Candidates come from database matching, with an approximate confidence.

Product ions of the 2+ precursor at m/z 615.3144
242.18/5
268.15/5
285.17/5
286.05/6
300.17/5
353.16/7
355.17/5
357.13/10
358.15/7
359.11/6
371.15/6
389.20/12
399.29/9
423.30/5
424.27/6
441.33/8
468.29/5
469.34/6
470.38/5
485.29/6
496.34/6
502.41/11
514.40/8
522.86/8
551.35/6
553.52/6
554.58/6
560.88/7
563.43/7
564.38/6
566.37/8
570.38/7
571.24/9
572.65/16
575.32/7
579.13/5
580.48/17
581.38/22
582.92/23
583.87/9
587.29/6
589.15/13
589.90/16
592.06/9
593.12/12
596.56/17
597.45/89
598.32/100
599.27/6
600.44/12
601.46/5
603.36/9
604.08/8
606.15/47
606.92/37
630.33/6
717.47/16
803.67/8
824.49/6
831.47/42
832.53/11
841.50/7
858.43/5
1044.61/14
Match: GQNVNSQINAGK
Estimated confidence: very high, 99%
Next best: none
Chemical formula: C49H84N18O19
Precursor mass error: -1.4 ppm
Intensity explained: 26%
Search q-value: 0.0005
Precursor neutral mass: 1228.614 Da
Marked peaks:
mz,ion
300.17,b3
389.20,y4
399.29,b4
496.34,b5-NH3
502.41,y5
522.86,y10++
600.44,b6
601.46,b6 M+1
606.15,parent-H2O++
630.33,y6
717.47,y7
824.49,b8-NH3
831.47,y8
832.53,y8 M+1
841.50,b8
1044.61,y10

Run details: The protease here was trypsin. For these measurements the instrument was LTQ Orbitrap Velos and fragmentation was done by CID. Fragment tolerance: 0.5 m/z.